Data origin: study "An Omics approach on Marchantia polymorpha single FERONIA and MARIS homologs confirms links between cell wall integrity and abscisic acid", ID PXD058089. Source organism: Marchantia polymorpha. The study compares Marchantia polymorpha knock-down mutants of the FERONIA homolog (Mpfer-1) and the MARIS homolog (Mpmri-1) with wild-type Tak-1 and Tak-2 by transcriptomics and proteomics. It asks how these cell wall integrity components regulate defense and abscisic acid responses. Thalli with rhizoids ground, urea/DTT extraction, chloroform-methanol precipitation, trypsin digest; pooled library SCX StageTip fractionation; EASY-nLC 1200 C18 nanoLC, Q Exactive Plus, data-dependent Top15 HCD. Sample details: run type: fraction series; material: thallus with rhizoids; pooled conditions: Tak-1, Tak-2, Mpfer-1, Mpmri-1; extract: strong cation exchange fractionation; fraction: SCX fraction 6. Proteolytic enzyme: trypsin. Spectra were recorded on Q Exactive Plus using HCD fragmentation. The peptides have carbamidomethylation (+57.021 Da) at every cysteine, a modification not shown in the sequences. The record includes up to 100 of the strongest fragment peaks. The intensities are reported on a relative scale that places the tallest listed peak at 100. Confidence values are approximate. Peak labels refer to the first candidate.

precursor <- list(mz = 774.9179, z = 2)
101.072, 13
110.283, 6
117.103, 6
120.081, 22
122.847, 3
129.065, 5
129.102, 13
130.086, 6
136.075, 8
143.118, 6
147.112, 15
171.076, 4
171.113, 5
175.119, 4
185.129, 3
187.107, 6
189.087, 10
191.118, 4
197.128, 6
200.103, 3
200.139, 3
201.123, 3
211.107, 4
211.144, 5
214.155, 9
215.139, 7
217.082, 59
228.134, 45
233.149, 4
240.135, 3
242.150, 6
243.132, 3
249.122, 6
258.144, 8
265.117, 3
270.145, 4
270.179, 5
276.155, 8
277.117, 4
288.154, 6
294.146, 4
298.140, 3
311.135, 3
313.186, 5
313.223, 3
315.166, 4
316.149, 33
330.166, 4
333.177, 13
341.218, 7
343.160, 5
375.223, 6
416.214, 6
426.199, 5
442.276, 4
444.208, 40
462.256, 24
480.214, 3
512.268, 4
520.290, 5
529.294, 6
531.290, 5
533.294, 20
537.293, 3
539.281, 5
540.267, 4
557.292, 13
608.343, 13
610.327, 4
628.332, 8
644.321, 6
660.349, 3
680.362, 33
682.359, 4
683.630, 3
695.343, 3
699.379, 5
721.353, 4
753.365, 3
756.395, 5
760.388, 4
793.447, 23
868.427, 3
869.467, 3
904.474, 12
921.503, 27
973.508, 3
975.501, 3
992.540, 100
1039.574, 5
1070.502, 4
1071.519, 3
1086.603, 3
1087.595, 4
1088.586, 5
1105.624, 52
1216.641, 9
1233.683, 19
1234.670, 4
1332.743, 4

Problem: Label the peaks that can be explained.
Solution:
ion	m/z
y1 +K	147.11
y2 +E	276.16
y3 +V	375.22
y4 +S	462.26
y5 +A	533.29
y6 +F	680.36
y7 +I	793.45
y8 +Q	921.50
y9 +A	992.54
y10 +I	1105.62
y11 +Q	1233.68
y12 +V	1332.74
b2 +TD	217.08
b3 +V	316.15
b4 +Q	444.21
b5 +I	557.29
b6 +A	628.33
b7 +Q	756.40
b8 +I	869.47
y1-H2O	129.10
y1-NH3	130.09
y2-H2O	258.14
y8-NH3	904.47
y10-NH3	1088.59
y11-H2O²⁺	608.34
b3-H2O	298.14
b4-H2O	426.20
b5-H2O	539.28
b5-NH3	540.27
b6-H2O	610.33
a2	189.09
a3	288.15
a4	416.21
a5	529.29
int IA	185.13
int SV	187.11
int AQ	200.10
int VQ-CO	200.14
int QI-CO	214.16
int VQ	228.13
int QI	242.15
int QIA	313.19
int VQI	341.22
int DVQ	343.16
immonium Q	101.07
immonium F	120.08

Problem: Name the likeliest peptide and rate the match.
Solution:
#1 TDVQIAQIFASVEK: very strong

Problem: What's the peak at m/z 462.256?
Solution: Ion: y4. m/z: 462.256. Corresponds to the last 4 residues (SVEK), charge 1+.

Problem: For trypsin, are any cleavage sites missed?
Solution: It has none.

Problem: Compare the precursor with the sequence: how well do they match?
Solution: We calculate m/z 774.9170, so the error is +1.1 ppm.